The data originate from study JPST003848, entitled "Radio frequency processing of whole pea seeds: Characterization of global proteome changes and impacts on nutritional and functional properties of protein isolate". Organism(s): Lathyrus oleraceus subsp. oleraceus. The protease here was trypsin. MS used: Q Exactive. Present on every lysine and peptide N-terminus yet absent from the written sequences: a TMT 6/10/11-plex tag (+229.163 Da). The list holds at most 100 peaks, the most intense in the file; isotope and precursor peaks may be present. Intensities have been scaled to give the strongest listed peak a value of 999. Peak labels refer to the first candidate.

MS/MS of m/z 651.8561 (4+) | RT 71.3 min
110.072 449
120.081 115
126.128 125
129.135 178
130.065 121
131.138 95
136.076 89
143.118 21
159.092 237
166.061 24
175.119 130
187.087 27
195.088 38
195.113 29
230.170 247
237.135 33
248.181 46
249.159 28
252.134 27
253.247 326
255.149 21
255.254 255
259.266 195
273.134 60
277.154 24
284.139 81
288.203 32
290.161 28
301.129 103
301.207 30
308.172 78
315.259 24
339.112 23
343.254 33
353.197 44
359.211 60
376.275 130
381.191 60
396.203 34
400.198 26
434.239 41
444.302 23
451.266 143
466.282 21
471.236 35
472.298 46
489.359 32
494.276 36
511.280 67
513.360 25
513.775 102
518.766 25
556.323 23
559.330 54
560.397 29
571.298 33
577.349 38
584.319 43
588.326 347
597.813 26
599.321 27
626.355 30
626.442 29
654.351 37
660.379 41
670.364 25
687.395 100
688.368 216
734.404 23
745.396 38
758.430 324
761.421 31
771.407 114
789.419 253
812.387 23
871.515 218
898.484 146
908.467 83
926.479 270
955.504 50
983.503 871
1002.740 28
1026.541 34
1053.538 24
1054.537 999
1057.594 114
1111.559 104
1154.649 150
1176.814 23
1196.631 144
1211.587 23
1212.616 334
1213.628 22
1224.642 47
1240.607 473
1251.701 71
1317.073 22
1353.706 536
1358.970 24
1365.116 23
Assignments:
- y1, 175.119
- y2, 288.203
- y3, 451.266
- y4, 588.326
- y5, 687.395
- y6, 758.430
- y7, 871.515
- y8, 1057.594
- y9, 1154.649
- y10, 1251.701
- y10^2, 626.355
- b1, 359.211
- b2, 472.298
- b3, 559.330
- b4, 688.368
- b5, 789.419
- b6, 926.479
- b7, 983.503
- b8, 1054.537
- b9, 1240.607
- b10, 1353.706
- y3-NH3, 434.239
- y4-NH3, 571.298
- b4-H2O, 670.364
- b5-H2O, 771.407
- b6-H2O, 908.467
- b8-H2O^2, 518.766
- a2, 444.302
- a4, 660.379
- a5, 761.421
- a6, 898.484
- a7, 955.504
- a8, 1026.541
- a9, 1212.616
- int. HG, 195.088
- int. PP, 195.113
- int. VH, 237.135
- int. YL-CO, 249.159
- int. HY-CO, 273.134
- int. YL, 277.154
- int. PW, 284.139
- int. HY, 301.129
- int. AVH, 308.172
- int. PPW, 381.191
- int. VHY, 400.198
- int. AVHY, 471.236
- int. WLPP, 494.276
- imm(H), 110.072
- imm(Y), 136.076
- imm(W), 159.092
- whole tag, 230.170
- reporter ion, 126.128
- reporter ion, 129.135
- reporter ion, 131.138
- a9 M+1, 1213.628
Candidate sequences: {"ELSETHGAWLPPWLAVHYLR": "99%"}
Modified residues: only the fixed ones
Elemental formula: C121[13C]4H183N30[15N]O30
Calculated mass: 2603.3852 Da
Precursor mass error: +3.9 ppm
Intensity explained: 77%
Precursor neutral mass: 2603.395 Da
Residues whose order the peaks leave open: none